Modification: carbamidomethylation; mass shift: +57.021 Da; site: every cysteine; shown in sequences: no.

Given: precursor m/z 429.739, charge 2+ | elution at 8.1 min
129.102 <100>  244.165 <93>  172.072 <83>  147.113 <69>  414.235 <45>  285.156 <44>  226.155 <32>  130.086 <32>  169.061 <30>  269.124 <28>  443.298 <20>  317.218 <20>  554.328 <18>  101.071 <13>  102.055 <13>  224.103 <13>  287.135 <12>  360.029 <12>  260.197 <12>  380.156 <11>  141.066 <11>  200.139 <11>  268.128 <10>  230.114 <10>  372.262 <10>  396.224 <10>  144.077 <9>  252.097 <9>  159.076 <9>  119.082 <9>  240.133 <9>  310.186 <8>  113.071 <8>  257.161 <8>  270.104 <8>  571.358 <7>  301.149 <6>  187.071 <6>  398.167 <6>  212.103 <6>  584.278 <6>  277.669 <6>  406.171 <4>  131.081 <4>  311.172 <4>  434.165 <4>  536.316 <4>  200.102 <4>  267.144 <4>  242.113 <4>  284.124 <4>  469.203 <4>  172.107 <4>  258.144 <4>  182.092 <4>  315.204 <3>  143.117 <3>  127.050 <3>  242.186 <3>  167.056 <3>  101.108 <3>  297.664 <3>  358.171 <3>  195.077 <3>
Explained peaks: 147.113 [y1], 244.165 [y2], 372.262 [y3], 443.298 [y4], 571.358 [y5], 187.071 [b2], 129.102 [y1-H2O], 130.086 [y1-NH3], 226.155 [y2-H2O], 554.328 [y5-NH3], 277.669 [y5-NH3^2], 169.061 [b2-H2O], 398.167 [b4-H2O], 469.203 [b5-H2O], 102.055 [a1], 159.076 [a2], 269.124 [internal GTQ-H2O], 287.135 [internal GTQ], 301.149 [internal TQA], 358.171 [internal GTQA], 101.071 [imm. Q], 101.108 [imm. K]
Possible identities:
#1 EGTQAKPK 99%
Calculated monoisotopic mass: 857.4607 Da
Share of listed intensity explained: 54%
Bond coverage: 6 of 7
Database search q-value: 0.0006
Protein's organism: Drosophila melanogaster
Observed mass: 857.463 Da
Residues whose order the peaks leave open: E1-G2

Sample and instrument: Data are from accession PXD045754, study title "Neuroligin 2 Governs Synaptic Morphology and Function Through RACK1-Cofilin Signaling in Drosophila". Organism of origin: Drosophila melanogaster. The study asks how Drosophila Neuroligin 2 (DNlg2) controls F-actin assembly at the neuromuscular junction. Mass spectrometry was used to find DNlg2-interacting proteins. One experiment used GFP-Trap pull-down of EGFP-tagged DNlg2 against a GFP-only control. The other used GST pull-downs of the extracellular and intracellular DNlg2 fragments incubated with adult fly head lysate. Recorded for this sample: extract: affinity pull-down. Digest: trypsin. MS instrument: Q Exactive | fragmentation: HCD.